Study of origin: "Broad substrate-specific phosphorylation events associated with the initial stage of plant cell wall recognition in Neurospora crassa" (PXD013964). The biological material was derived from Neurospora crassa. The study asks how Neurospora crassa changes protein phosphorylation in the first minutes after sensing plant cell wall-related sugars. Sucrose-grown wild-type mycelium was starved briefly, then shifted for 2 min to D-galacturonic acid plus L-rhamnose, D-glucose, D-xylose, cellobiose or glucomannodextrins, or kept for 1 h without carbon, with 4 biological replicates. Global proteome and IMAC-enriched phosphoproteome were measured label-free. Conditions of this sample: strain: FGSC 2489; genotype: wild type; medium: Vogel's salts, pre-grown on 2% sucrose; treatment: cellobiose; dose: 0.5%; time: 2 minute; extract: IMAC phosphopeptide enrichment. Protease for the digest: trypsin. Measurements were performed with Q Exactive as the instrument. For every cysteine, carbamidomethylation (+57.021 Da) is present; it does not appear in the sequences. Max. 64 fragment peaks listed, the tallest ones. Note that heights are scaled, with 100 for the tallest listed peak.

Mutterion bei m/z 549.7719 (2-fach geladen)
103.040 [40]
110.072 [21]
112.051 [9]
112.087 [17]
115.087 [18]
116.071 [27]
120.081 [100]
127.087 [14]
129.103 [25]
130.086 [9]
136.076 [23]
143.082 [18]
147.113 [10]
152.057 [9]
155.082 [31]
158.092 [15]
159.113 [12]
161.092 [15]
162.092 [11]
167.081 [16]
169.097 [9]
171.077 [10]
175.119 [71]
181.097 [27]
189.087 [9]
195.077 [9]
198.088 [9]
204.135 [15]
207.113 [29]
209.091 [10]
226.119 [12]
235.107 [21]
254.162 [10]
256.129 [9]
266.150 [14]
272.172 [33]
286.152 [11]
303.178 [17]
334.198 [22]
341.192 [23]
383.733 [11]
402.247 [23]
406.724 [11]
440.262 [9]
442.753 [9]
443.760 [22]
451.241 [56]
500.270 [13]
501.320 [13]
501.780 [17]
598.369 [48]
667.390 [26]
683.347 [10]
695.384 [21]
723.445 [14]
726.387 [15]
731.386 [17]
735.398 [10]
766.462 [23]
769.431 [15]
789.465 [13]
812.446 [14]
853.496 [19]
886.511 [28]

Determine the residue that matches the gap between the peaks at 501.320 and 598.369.
The residue matching the gap of 97.049 is proline (P), residue mass 97.053.

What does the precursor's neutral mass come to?
From (m/z − 1.00728) × 2 we get 1097.529 Da.

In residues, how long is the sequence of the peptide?
A total of 9 residues.

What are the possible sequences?
#1 FSVS(+79.97)PVVQR: 0.99

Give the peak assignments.
112.087 (immonium R-NH3) | 120.081 (immonium F) | 158.092 (y1-NH3) | 175.119 (y1) | 207.113 (a2) | 235.107 (b2) | 286.152 (y2-NH3) | 303.178 (y2) | 334.198 (y6-H3PO4++) | 383.733 (y7-H3PO4++) | 402.247 (y3) | 501.320 (y4) | 598.369 (y5) | 667.390 (y6-H3PO4) | 766.462 (y7-H3PO4) | 853.496 (y8-H3PO4)

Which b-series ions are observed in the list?
b2.